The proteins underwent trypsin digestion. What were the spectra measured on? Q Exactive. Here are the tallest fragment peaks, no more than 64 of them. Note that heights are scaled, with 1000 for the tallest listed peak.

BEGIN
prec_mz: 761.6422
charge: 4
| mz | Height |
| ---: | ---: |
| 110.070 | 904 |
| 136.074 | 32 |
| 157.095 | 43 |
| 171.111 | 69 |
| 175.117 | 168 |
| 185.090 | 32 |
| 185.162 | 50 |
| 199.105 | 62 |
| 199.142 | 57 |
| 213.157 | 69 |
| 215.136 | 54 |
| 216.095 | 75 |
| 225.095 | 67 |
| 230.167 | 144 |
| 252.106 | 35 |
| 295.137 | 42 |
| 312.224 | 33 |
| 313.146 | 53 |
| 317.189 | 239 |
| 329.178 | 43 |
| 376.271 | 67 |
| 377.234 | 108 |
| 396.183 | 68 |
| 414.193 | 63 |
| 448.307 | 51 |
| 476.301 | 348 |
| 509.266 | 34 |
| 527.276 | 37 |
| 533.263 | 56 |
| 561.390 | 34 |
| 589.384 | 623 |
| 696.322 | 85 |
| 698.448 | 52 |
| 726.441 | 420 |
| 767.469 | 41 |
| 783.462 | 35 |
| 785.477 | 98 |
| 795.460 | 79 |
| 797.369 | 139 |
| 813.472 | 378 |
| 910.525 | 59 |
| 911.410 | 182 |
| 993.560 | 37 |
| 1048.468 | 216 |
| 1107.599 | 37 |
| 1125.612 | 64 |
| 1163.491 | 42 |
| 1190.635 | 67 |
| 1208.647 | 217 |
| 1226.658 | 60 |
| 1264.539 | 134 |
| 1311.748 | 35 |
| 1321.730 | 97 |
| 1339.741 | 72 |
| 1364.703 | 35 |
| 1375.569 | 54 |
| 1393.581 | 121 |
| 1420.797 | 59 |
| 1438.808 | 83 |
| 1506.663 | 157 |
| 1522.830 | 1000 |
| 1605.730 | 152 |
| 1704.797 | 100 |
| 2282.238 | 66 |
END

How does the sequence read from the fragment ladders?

In neutral form, the 4+ precursor at m/z 761.6422 has a mass of 3042.540 Da.

In the y series, reading runs from the C-terminus and begins at water plus a proton (19.018):
y1 175.117: +156.099 = R
y3 317.189: +142.072 = a mass that would fit A + A
y5 533.263: +216.074 = possibly D + T, or E + S (order not shown)
y6 696.322: +163.059 = Y
y7 797.369: +101.047 = T
y8 911.410: +114.041 = N
y9 1048.468: +137.058 = H
y10 1163.491: +115.023 = D
y11 1264.539: +101.048 = T
y12 1393.581: +129.042 = E
y13 1506.663: +113.082 = L/I
y14 1605.730: +99.067 = V
y15 1704.797: +99.067 = V
Delta (MH+ - last y): 1338.75 = an open gap

From the N-terminus, the b series, with one proton (1.007) as its origin:
b1 377.234: +376.227 = F with the terminal +229.16
b2 476.301: +99.067 = V
b3 589.384: +113.083 = L/I
b4 726.441: +137.057 = H
b5 813.472: +87.031 = S
b6 910.525: +97.053 = P
b8 1125.612: +215.087 = possibly N + T, or Q + S (order not shown)
b9 1226.658: +101.046 = T
b10 1339.741: +113.083 = L/I
b11 1438.808: +99.067 = V

Together the steps give (tmt)-FVLHSP[gap 215.087]TLVVLETDHNTY[gap 216.074][gap 142.072]R, with each open stretch written as its mass. L stands for leucine or isoleucine, which have the same mass.

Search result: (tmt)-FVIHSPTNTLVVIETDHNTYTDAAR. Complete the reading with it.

The gap of 215.087 is TN, calculated 215.091.
The gap of 216.074 is TD, calculated 216.075.
The gap of 142.072 is AA, calculated 142.074.
Peptide mass: 3042.561 Da (calculated).

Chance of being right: 0.99
Annotation:
  110.07 imm(H)
  136.07 imm(Y)
  157.10 internal SP-28
  171.11 internal PT-28
  175.12 y(1)
  185.09 internal SP
  185.16 internal VI-28
  199.11 internal PT
  199.14 internal VV
  213.16 internal VI
  215.14 internal TL
  216.10 internal TN
  225.10 internal HS
  230.17 whole tag
  252.11 internal HN
  295.14 internal PTN-18
  312.22 internal LVV
  313.15 internal PTN
  317.19 y(3)
  329.18 internal NTL
  377.23 b(1)
  414.19 internal PTNT
  448.31 a(2)
  476.30 b(2)
  527.28 internal PTNTL
  533.26 y(5)
  561.39 a(3)
  589.38 b(3)
  696.32 y(6)
  698.45 a(4)
  726.44 b(4)
  785.48 a(5)
  795.46 b(5)-18
  797.37 y(7)
  813.47 b(5)
  910.53 b(6)
  911.41 y(8)
  993.56 b(7)-18
  1048.47 y(9)
  1107.60 b(8)-18
  1125.61 b(8)
  1163.49 y(10)
  1208.65 b(9)-18
  1226.66 b(9)
  1264.54 y(11)
  1311.75 a(10)
  1321.73 b(10)-18
  1339.74 b(10)
  1375.57 y(12)-18
  1393.58 y(12)
  1420.80 b(11)-18
  1438.81 b(11)
  1506.66 y(13)
  1605.73 y(14)
  1704.80 y(15)